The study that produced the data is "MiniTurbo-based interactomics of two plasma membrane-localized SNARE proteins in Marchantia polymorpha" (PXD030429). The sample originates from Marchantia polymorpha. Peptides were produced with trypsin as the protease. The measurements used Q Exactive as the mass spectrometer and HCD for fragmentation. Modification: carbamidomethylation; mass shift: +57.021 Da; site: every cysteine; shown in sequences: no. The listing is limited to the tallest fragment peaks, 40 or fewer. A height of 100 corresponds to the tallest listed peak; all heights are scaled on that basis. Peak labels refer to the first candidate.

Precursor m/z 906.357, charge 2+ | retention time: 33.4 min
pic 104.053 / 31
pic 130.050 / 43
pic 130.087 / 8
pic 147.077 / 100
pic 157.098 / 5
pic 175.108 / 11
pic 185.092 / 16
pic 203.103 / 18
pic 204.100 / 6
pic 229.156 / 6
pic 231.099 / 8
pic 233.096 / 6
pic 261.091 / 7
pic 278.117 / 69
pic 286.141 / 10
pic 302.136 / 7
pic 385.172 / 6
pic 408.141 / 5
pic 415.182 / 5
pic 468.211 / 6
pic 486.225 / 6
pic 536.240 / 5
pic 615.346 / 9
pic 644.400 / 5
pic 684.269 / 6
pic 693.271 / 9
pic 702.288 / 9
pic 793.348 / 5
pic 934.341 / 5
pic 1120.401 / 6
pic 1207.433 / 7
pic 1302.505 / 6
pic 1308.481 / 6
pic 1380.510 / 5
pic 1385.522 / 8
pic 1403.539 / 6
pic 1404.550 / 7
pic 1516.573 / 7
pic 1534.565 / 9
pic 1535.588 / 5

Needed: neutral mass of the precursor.
Taking the proton mass 1.00728 off the m/z and then multiplying by 2 gives 1810.699 Da.

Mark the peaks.
147.077 (y(1)) | 278.117 (y(2)) | 934.341 (y(8)) | 1120.401 (y(10)) | 1207.433 (y(11)) | 1308.481 (y(12)) | 203.103 (b(2)) | 1302.505 (b(13)) | 1403.539 (b(14)) | 702.288 (b(14)^2) | 130.050 (y(1)-17) | 261.091 (y(2)-17) | 185.092 (b(2)-18) | 286.141 (b(3)-18) | 415.182 (b(4)-18) | 486.225 (b(5)-18) | 693.271 (b(14)-18^2) | 1516.573 (b(15)-18) | 175.108 (a(2)) | 231.099 (TE internal) | 233.096 (TM internal) | 302.136 (TEA internal) | 104.053 (imm. M) | 1404.550 (b(14) iso1)

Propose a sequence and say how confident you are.
1. TTTEATSADHDGDTMMQ - firm

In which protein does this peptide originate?
Uncharacterized protein (AXG93_4027s1150, A0A176W6P3), residues 120 to 136.

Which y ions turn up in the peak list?
y1, y2, y8, y10, y11 and y12.

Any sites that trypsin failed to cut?
None.

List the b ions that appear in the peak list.
b2, b13 and b14.